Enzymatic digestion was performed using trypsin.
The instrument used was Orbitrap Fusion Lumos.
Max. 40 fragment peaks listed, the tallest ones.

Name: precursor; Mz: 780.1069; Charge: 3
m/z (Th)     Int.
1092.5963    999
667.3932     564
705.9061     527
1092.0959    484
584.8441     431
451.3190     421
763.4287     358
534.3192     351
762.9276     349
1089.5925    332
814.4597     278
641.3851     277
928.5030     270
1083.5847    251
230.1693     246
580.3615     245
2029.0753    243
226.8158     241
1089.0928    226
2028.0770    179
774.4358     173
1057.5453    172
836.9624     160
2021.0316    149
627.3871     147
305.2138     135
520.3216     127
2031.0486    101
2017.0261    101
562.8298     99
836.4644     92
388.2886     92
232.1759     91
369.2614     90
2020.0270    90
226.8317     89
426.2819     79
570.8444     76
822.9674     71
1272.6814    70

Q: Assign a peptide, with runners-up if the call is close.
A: [TMTpro]-K[TMTpro]NSETLENFSEK[TMTpro]
ID confidence: 99%

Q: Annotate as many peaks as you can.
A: 667.3932 y3, 705.9061 b7++, 584.8441 b5++, 451.3190 y1, 763.4287 b8++ isotope, 534.3192 b4++, 762.9276 b8++, 814.4597 y4, 641.3851 b6++, 928.5030 y5, 580.3615 y2, 774.4358 precursor-NH3+++, 1057.5453 y6, 836.9624 b9++ isotope, 305.2138 cleaved tag, 836.4644 b9++, 369.2614 b1++, 426.2819 b2++

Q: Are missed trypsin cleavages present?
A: The chain stayed uncut after K1, which makes 1.

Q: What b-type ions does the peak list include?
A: b1, b2, b4, b5, b6, b7, b8 and b9.

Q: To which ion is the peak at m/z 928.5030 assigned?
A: At m/z 928.5030 the ion is y5, which denotes the last 5 residues (NFSEK), charge 1+.

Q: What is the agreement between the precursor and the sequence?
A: Calculated m/z 780.1072 implies an error of -0.4 ppm.